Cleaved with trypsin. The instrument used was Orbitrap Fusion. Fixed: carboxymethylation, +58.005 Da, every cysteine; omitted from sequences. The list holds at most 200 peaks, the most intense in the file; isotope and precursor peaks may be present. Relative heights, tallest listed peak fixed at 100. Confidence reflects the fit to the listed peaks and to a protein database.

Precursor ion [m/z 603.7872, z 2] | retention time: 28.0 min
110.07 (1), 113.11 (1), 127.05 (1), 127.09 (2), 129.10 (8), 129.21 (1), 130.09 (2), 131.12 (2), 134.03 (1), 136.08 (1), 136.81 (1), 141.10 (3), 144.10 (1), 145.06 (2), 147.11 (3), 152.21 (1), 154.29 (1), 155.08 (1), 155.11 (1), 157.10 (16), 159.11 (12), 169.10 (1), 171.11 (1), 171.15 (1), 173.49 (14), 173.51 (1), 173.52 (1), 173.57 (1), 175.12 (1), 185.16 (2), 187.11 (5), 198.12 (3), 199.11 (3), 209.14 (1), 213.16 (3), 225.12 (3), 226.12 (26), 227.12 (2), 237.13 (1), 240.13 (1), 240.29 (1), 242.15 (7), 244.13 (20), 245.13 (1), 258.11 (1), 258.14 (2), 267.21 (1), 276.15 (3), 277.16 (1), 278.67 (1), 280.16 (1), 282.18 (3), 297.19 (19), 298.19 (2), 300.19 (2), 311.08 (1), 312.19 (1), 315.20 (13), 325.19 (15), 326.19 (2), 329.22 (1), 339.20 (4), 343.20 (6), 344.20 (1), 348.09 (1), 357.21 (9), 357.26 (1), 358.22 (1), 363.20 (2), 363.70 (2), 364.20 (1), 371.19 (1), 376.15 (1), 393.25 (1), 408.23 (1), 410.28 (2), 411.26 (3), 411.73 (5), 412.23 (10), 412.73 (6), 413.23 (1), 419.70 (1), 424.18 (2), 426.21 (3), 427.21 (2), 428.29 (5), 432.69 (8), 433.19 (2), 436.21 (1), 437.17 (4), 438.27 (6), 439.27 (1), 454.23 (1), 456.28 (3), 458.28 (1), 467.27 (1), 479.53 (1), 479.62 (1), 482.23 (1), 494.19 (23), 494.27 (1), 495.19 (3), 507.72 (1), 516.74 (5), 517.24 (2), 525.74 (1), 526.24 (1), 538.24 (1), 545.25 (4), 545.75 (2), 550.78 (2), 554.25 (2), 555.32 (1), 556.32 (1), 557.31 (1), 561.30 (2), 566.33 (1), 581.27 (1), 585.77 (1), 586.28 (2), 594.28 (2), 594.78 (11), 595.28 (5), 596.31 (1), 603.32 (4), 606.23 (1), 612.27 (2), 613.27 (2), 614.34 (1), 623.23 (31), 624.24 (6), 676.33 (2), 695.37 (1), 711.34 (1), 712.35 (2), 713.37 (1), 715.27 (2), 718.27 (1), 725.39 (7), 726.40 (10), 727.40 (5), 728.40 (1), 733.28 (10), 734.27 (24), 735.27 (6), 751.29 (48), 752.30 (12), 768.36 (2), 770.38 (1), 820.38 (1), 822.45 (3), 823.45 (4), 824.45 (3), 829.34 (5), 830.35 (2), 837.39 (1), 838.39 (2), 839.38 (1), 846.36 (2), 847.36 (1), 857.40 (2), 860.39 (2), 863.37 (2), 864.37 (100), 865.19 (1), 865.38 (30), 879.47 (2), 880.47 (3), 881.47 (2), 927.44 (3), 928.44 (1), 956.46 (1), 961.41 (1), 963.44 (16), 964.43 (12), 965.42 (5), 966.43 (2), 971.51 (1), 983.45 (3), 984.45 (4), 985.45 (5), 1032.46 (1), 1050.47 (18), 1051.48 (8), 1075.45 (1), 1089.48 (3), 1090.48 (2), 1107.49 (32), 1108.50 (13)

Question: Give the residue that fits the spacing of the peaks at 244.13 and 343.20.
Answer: The difference is 99.07, which corresponds to valine (V), residue mass 99.07.

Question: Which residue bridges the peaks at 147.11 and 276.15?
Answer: Here the gap is 129.04, a match for glutamate (E) with its residue mass of 129.04.

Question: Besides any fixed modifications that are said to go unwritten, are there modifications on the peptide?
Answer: No.

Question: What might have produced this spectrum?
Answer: VGSVLQEGCEK [0.99]

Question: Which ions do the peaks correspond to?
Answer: 127.05 int. GS-H2O, 129.10 a2, 130.09 y1-NH3, 145.06 int. GS, 147.11 y1, 157.10 b2, 159.11 int. SV-CO, 169.10 int. SV-H2O, 185.16 int. VL-CO, 187.11 int. SV, 213.16 int. VL, 226.12 b3-H2O, 227.12 b3-H2O 13C, 242.15 int. LQ, 244.13 b3, 245.13 b3 13C, 258.14 y2-H2O, 276.15 y2, 277.16 y2 13C, 282.18 int. SVL-H2O, 300.19 int. SVL, 315.20 a4, 325.19 b4-H2O, 326.19 b4-H2O 13C, 343.20 b4, 344.20 b4 13C, 348.09 int. EGC, 357.21 int. GSVL, 358.22 int. GSVL 13C, 371.19 int. LQE, 376.15 y6 2+, 424.18 y7-NH3 2+, 428.29 a5, 432.69 y7 2+, 433.19 y7 2+ 13C, 437.17 y3, 438.27 b5-H2O, 439.27 b5-H2O 13C, 456.28 b5, 482.23 y8 2+, 494.19 y4, 495.19 y4 13C, 516.74 y9-H2O 2+, 517.24 y9-H2O 2+ 13C, 525.74 y9 2+, 526.24 y9 2+ 13C, 545.25 y10-H2O 2+, 545.75 y10-H2O 2+ 13C, 554.25 y10 2+, 566.33 b6-H2O, 594.78 p-H2O 2+, 595.28 p-H2O 2+ 13C, 623.23 y5, 624.24 y5 13C, 695.37 b7-H2O, 713.37 b7, 733.28 y6-H2O, 734.27 y6-NH3, 735.27 y6-NH3 13C, 751.29 y6, 752.30 y6 13C, 846.36 y7-H2O, 847.36 y7-H2O 13C, 864.37 y7, 865.38 y7 13C, 963.44 y8, 1032.46 y9-H2O, 1050.47 y9, 1051.48 y9 13C, 1089.48 y10-H2O, 1090.48 y10-H2O 13C, 1107.49 y10, 1108.50 y10 13C